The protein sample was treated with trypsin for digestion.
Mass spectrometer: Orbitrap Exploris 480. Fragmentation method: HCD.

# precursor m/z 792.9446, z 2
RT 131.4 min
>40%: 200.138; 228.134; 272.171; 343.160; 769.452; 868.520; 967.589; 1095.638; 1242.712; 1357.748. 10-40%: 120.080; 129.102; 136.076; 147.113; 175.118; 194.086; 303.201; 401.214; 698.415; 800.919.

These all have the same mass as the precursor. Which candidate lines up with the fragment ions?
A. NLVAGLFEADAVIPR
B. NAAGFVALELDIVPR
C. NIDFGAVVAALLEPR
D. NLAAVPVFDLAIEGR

C, that is, NIDFGAVVAALLEPR. b and y ions matched: 4 for A, 2 for B, 12 for C and 3 for D.

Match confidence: confident, 99%
Annotated peaks:
200.14 a2
868.52 y8
1095.64 y11
228.13 b2
272.17 y2
1357.75 y13
967.59 y9
769.45 y7
1242.71 y12
343.16 b3
120.08 Imm-F
698.42 y6
401.21 y3
175.12 y1